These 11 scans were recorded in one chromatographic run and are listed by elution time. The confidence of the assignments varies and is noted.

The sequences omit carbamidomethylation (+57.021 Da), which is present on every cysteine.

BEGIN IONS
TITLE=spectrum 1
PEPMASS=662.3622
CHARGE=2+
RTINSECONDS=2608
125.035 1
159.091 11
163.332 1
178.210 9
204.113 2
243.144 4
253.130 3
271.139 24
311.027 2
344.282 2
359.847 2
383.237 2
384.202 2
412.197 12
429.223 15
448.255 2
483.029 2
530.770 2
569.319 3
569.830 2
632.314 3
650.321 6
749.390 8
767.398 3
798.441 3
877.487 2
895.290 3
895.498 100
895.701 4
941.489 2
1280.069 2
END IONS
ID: WK(+114.04)PGSLASHVK
Estimated probability: 0.90
Also possible: none
Residues the ladder does not order: G4-S8, H9-K11
Annotation: 159.091 [immonium W] | 383.237 [y3] | 412.197 [b2-NH3] | 429.223 [b2] | 448.255 [y9(2+)] | 530.770 [b9-H2O(2+)] | 569.319 [y10(2+)] | 798.441 [y8] | 877.487 [y9-H2O] | 895.498 [y9] | 941.489 [b8]

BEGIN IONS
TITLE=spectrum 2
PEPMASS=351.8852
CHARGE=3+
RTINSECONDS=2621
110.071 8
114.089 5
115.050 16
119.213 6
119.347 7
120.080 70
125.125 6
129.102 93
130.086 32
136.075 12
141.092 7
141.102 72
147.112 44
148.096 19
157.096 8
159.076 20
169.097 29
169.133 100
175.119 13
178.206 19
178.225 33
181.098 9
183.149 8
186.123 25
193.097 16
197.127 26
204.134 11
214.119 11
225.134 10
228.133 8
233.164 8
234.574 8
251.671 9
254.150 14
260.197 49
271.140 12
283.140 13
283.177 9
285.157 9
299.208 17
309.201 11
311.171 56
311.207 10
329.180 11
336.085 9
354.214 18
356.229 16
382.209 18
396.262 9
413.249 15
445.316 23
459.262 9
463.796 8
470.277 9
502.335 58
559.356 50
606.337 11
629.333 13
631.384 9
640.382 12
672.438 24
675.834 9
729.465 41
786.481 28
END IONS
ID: APVGGLGK(+114.04)LK
Estimated probability: 0.99
Also possible: none
Residues the ladder does not order: A1-P2
Annotation: 129.102 [y1-H2O] | 130.086 [y1-NH3] | 141.102 [a2] | 147.112 [y1] | 169.097 [b2] | 214.119 [int. VGG] | 228.133 [int. GGL] | 251.671 [y3(2+)] | 254.150 [int. PVG] | 260.197 [y2] | 285.157 [int. GGLG] | 311.171 [int. PVGG] | 354.214 [a5] | 382.209 [b5] | 413.249 [int. LGK(+114.04)] | 502.335 [y3] | 559.356 [y4] | 672.438 [y5] | 729.465 [y6] | 786.481 [y7]

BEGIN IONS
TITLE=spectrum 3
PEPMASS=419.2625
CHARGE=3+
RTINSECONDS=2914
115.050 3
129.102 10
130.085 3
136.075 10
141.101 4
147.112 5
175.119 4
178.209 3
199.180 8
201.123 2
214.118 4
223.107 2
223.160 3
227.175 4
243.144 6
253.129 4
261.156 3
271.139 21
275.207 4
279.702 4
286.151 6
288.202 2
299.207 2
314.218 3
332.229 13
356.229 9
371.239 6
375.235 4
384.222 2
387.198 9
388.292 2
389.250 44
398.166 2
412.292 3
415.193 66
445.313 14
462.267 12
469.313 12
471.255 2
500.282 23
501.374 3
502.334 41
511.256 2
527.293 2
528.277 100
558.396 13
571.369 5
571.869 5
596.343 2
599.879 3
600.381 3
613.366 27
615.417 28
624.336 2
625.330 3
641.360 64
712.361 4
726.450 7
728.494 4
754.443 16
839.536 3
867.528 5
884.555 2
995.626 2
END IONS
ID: REELLLLK(+114.04)K
Estimated probability: 0.99
Also possible: none
Residues the ladder does not order: R1-E2
Annotation: 129.102 [y1-H2O] | 130.085 [y1-NH3] | 147.112 [y1] | 199.180 [int. LL-CO] | 227.175 [int. LL] | 286.151 [b2] | 356.229 [int. LK(+114.04)] | 371.239 [y2-H2O] | 387.198 [a3] | 389.250 [y2] | 398.166 [b3-NH3] | 415.193 [b3] | 469.313 [int. LLK(+114.04)] | 500.282 [a4] | 502.334 [y3] | 528.277 [b4] | 613.366 [a5] | 615.417 [y4] | 624.336 [b5-NH3] | 641.360 [b5] | 726.450 [a6] | 728.494 [y5] | 754.443 [b6] | 839.536 [a7] | 867.528 [b7]

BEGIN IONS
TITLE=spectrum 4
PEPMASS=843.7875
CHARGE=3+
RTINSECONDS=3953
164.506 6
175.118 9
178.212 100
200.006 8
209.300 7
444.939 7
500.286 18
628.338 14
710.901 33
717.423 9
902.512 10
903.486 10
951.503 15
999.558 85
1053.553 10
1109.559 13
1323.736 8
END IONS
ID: SK(+114.04)AGGLPGAAQGPPNLPGQTTIQVR
Estimated probability: 0.90
Also possible: none
Residues the ladder does not order: S1-L6, P7-G12, P14-L16, G18-Q19, T20-V24
Annotation: 175.118 [y1] | 500.286 [y9(2+)] | 628.338 [b6] | 710.901 [y13(2+)] | 717.423 [y6] | 902.512 [y8] | 951.503 [y19(2+)] | 999.558 [y9] | 1109.559 [b12] | 1323.736 [y12]

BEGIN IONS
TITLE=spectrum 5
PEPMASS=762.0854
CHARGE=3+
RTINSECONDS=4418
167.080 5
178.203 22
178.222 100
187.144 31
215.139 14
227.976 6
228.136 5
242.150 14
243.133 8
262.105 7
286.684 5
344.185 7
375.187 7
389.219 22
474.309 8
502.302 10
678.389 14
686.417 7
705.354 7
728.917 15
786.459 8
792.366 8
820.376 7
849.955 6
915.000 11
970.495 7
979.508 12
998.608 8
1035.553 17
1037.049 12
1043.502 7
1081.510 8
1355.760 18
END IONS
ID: TILEEEITPTIQKLK(+114.04)EER
Estimated probability: 0.35
Also possible: TILEEEITPTIQK(+114.04)LKEER 0.25
Too few site-determining ions to place the modification firmly.
Annotation for the leading candidate: 187.144 [a2] | 215.139 [b2] | 344.185 [int. EIT] | 678.389 [y10(2+)] | 728.917 [y11(2+)] | 970.495 [y15-NH3(2+)] | 1035.553 [y16(2+)] | 1355.760 [y10]

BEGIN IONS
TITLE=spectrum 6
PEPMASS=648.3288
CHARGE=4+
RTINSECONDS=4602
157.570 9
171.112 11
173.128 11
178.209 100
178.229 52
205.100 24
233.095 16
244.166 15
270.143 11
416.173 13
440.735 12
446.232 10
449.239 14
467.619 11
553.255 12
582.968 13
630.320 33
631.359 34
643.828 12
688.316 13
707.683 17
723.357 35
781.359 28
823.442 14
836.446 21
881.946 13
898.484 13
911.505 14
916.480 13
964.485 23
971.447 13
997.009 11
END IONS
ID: K(+114.04)GIAFPTSISVNNCVCHFSPLK
Estimated probability: 0.60
Also possible: none
Annotation: 631.359 [b5] | 643.828 [precursor-H2O(4+)] | 688.316 [y11(2+)] | 781.359 [y13(2+)] | 898.484 [b8-H2O] | 916.480 [b8]

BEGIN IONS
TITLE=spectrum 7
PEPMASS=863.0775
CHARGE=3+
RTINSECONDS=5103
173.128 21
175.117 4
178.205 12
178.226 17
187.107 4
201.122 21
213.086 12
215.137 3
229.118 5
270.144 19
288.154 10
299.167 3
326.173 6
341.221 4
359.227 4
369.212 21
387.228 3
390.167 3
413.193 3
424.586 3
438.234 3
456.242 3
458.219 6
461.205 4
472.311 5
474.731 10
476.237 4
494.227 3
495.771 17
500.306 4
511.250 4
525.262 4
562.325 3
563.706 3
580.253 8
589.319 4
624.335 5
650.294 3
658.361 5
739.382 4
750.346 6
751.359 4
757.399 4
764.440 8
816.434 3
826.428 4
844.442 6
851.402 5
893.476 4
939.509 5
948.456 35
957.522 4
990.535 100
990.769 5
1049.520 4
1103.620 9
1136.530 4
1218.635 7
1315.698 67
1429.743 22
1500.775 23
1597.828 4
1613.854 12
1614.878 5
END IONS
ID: DILK(+114.04)EMFPYEASTPTGISASCR
Estimated probability: 0.90
Also possible: none
Residues the ladder does not order: D1-I2, L3-A11, G16-I17, S18-C21
Annotation: 175.117 [y1] | 201.122 [a2] | 229.118 [b2] | 474.731 [y9(2+)] | 525.262 [y10(2+)] | 580.253 [y5] | 750.346 [y7] | 826.428 [b6-H2O] | 851.402 [y8] | 948.456 [y9] | 1049.520 [y10] | 1136.530 [y11]

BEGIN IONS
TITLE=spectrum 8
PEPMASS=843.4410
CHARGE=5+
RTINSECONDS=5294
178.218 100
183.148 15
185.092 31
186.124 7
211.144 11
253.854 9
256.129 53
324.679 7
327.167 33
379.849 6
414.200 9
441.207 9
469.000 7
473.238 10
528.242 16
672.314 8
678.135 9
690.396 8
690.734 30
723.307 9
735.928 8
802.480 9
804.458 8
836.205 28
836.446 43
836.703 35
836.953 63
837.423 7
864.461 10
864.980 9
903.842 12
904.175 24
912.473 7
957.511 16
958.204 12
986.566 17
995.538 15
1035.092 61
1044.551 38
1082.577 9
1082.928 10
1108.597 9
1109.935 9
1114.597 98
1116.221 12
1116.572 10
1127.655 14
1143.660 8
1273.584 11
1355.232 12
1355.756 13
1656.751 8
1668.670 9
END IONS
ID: (+42.01)-AAAANSGSSLPLFDCPTWAGKPPPGLHLDVVK(+114.04)GDKLIEK
Estimated probability: 0.65
Also possible: (+42.01)-AAAANSGSSLPLFDCPTWAGKPPPGLHLDVVKGDK(+114.04)LIEK 0.20
Too few site-determining ions to place the modification firmly.
Annotation for the leading candidate: 183.148 [int. LP-CO] | 185.092 [b2] | 186.124 [int. GK] | 211.144 [int. LP] | 256.129 [b3] | 327.167 [b4] | 441.207 [b5] | 473.238 [int. PLFD] | 528.242 [b6] | 690.396 [y18(3+)] | 735.928 [y12(2+)] | 804.458 [y13(2+)] | 903.842 [y24(3+)] | 904.175 [y24(3+) 13C] | 986.566 [y17(2+)] | 995.538 [y26(3+)] | 1035.092 [y18(2+)] | 1044.551 [y27(3+)] | 1114.597 [y29(3+)] | 1127.655 [y20(2+)] | 1143.660 [y9]

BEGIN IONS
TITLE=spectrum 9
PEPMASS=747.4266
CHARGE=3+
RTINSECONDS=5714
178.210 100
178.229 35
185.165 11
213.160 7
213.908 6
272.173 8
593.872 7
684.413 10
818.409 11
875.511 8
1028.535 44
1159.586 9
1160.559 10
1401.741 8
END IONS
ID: VLLSLLSIK(+114.04)MPITDADQIR
Estimated probability: 0.90
Also possible: none
Residues the ladder does not order: V1-L2, L3-I8, P11-I12, T13-R19
Annotation: 185.165 [a2] | 213.160 [b2] | 818.409 [y7] | 1028.535 [y9] | 1159.586 [y10] | 1401.741 [y11]

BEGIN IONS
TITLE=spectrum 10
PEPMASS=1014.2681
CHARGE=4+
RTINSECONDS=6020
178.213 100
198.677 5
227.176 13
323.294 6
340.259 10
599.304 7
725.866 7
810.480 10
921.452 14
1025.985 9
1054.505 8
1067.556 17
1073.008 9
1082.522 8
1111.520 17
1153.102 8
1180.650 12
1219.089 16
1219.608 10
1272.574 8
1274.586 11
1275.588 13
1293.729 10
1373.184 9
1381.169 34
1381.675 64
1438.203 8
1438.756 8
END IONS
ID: ILLLQNDPCLLPEVCLLYNKGEALYGYCNLK(+114.04)DK
Estimated probability: 0.90
Also possible: none
Residues the ladder does not order: L4-D7, P8-C9, P12-L24, Y27-K33
Annotation: 227.176 [b2] | 340.259 [b3] | 810.480 [b7] | 1054.505 [y7] | 1067.556 [b9] | 1073.008 [y17-H2O(2+)] | 1111.520 [y8] | 1180.650 [b10] | 1274.586 [y9] | 1275.588 [y9 13C] | 1293.729 [b11] | 1381.169 [y22(2+)] | 1381.675 [y22(2+) 13C]

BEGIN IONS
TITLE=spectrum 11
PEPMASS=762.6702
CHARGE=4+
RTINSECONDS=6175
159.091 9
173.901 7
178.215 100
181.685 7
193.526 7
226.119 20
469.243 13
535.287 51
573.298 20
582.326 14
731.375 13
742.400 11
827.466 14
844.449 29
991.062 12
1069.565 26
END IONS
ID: NADK(+114.04)VLELMNKLLSPVVPQISAPQSNK
Estimated probability: 0.35
Also possible: NADKVLELMNK(+114.04)LLSPVVPQISAPQSNK 0.20
Too few site-determining ions to place the modification firmly.
Annotation for the leading candidate: 226.119 [int. PQ] | 535.287 [y10(2+)] | 573.298 [y5] | 731.375 [y7] | 742.400 [b12(2+)] | 844.449 [y8] | 1069.565 [y10]

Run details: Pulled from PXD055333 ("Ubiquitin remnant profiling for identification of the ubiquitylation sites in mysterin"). Origin (species): Homo sapiens. Conditions of this sample: strain: HEK293T; material: cells; genotype: mysterin RING finger mutant (H4014N) overexpression; extract: K-ε-GG ubiquitin remnant peptide enrichment. The protease here was trypsin. Recorded with HCD fragmentation (instrument: Orbitrap Fusion Lumos).